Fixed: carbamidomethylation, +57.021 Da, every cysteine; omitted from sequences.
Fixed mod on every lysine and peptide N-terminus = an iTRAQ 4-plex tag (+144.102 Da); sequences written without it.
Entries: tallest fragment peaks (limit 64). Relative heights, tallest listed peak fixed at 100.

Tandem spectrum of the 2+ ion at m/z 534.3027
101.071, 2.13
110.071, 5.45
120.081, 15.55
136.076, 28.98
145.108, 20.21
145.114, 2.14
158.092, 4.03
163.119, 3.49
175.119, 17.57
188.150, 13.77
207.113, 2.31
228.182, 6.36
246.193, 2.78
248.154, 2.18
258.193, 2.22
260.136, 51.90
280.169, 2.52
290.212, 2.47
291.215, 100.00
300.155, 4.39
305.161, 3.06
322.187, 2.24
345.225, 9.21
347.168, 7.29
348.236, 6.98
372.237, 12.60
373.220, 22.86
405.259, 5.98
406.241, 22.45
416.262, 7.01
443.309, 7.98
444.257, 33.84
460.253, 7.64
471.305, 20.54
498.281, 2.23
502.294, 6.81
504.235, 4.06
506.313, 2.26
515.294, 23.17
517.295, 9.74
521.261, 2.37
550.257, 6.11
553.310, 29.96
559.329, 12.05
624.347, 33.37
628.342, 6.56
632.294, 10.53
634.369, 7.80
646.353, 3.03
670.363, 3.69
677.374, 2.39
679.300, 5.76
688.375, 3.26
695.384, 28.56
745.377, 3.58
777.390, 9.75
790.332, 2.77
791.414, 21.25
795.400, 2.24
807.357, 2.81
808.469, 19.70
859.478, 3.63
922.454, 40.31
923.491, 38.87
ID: DLAAFDK (50%); alternatively DIAAFDK (50%)
These differ only by I and L, which have the same mass.
Observed mass: 1066.591 Da
Annotated peaks for the first candidate: 291.215 y1, 260.136 b1, 444.257 b3, 624.347 y4, 553.310 y3, 695.384 y5, 515.294 b4, 373.220 b2, 406.241 y2, 145.108 intact tag, 808.469 y6, 120.081 imm(F), 777.390 b6, 345.225 a2, 416.262 a3, 677.374 y5-H2O

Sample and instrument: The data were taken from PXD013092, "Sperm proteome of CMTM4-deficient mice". Material from Mus musculus was analysed. Recorded for this sample: material: sperm; itraq mix: Cmtm4 knockout and wild type. The protease used was trypsin. The mass spectrometer was Q Exactive.